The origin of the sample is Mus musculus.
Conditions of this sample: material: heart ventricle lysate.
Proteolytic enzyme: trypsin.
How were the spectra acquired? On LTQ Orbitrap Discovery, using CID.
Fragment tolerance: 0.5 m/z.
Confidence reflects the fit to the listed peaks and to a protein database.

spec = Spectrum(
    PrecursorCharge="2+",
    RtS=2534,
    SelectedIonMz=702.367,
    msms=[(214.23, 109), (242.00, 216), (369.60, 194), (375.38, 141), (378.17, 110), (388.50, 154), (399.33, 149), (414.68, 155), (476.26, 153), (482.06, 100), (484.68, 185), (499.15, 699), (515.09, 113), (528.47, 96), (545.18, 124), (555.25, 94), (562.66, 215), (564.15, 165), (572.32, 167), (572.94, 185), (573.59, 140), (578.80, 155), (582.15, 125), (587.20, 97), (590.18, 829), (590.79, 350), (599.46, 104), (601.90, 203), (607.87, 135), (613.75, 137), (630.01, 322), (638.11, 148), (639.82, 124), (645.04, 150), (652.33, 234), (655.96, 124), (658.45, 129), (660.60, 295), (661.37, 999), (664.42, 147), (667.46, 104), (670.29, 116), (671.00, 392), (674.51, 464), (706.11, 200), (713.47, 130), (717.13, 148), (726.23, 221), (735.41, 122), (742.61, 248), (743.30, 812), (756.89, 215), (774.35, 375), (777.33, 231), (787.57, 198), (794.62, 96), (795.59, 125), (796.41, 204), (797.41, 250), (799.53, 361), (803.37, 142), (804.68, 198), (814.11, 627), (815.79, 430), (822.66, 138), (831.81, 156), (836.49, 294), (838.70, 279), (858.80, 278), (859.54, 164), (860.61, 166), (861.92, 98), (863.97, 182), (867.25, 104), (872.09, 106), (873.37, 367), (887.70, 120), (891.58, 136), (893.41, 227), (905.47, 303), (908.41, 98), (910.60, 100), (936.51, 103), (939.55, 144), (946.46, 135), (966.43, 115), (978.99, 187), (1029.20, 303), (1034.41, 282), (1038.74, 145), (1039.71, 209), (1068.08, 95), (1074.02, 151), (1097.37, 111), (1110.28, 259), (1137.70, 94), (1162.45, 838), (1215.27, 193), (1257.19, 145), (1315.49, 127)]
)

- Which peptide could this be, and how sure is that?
  1. [Carbamidomethyl]-ALQEMLANTVEK [good, 85%]

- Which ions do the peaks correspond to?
  242.00 -> b(2), 476.26 -> y(4), 482.06 -> b(4)-NH3, 499.15 -> b(4), 590.18 -> y(5), 630.01 -> b(5), 661.37 -> y(6), 726.23 -> b(6)-NH3, 743.30 -> b(6), 774.35 -> y(7), 796.41 -> b(7)-H2O, 814.11 -> b(7), 905.47 -> y(8), 1029.20 -> b(9), 1034.41 -> y(9), 1162.45 -> y(10)

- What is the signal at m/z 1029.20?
  That peak, m/z 1029.20, is b(9): the first 9 residues (ALQEMLANT), charge 1+.